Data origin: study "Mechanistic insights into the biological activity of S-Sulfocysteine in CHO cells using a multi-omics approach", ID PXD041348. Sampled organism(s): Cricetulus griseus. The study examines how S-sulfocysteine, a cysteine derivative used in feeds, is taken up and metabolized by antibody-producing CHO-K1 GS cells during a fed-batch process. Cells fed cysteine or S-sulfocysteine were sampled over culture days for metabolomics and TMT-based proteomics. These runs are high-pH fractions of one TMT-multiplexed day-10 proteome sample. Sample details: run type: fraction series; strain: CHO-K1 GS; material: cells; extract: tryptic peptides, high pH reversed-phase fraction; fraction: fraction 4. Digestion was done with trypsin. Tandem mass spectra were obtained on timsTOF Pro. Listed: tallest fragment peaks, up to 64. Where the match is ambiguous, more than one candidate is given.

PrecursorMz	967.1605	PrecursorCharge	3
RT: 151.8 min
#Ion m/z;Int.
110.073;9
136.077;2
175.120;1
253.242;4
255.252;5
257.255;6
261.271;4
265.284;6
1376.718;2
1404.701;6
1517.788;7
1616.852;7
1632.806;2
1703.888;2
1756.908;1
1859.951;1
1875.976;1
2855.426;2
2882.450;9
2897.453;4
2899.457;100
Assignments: y1 at 175.120, y15 at 1632.806, y17 at 1859.951, b10 at 1404.701, b11 at 1517.788, b12 at 1616.852, b13 at 1703.888, b15 at 1875.976, b14-H2O at 1756.908, a10 at 1376.718, p at 2899.457, H immonium at 110.073, Y immonium at 136.077
Suggested sequence: (tmtpro)-TTPTYGDLNHLVSATMSGVTTC(cam)LR
Confidence: probable
Close rivals: n/a
Chemical formula: C117[13C]7H204N32[15N]2O41S2 | Monoisotopic mass: 2898.4540 Da | Precursor mass error: +1.9 ppm | Intensity explained: 78% | Backbone bonds with an ion: 8 of 23 | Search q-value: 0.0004 | Observed mass: 2898.460 Da | Cleavage: one end was not made by the enzyme